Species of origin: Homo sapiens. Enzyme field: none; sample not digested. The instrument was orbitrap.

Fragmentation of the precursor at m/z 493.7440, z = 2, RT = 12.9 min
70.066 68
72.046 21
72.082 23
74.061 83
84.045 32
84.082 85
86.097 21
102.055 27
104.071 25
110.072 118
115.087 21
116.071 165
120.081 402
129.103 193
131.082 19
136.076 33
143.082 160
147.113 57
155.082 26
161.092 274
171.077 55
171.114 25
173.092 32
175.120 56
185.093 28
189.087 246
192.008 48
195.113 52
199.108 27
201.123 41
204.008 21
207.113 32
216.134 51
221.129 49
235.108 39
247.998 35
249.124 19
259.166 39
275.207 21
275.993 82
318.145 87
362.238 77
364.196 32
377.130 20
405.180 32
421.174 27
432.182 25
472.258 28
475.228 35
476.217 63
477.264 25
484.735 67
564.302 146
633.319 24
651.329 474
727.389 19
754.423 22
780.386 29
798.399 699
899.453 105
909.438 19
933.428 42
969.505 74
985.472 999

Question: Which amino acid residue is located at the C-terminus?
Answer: Lysine, K.

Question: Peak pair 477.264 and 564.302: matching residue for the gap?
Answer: For a gap of 87.038, the match is serine (S), with residue mass 87.032.

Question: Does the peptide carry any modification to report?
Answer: Modifications to report: none.

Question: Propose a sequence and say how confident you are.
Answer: STFSSDSKK
Confidence: 0.99

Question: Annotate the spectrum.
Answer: 147.11 [y1 +K], 275.21 [y2 +K], 362.24 [y3 +S], 477.26 [y4 +D], 564.30 [y5 +S], 651.33 [y6 +S], 798.40 [y7 +F], 899.45 [y8 +T], 189.09 [b2 +ST], 129.10 [y1-H2O], 633.32 [y6-H2O], 780.39 [y7-H2O], 171.08 [b2-H2O], 318.15 [b3-H2O], 405.18 [b4-H2O], 161.09 [a2], 484.74 [prec-H2O^2], 207.11 [int FS-CO], 216.13 [int SK], 221.13 [int TF-CO], 235.11 [int FS], 249.12 [int TF], 377.13 [int SSDS], 74.06 [Imm-T], 84.08 [Imm-K-NH3], 120.08 [Imm-F]

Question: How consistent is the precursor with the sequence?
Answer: The calculated m/z comes out at 493.7431, for an error of +1.8 ppm.

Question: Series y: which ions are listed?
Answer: y1, y2, y3, y4, y5, y6, y7 and y8.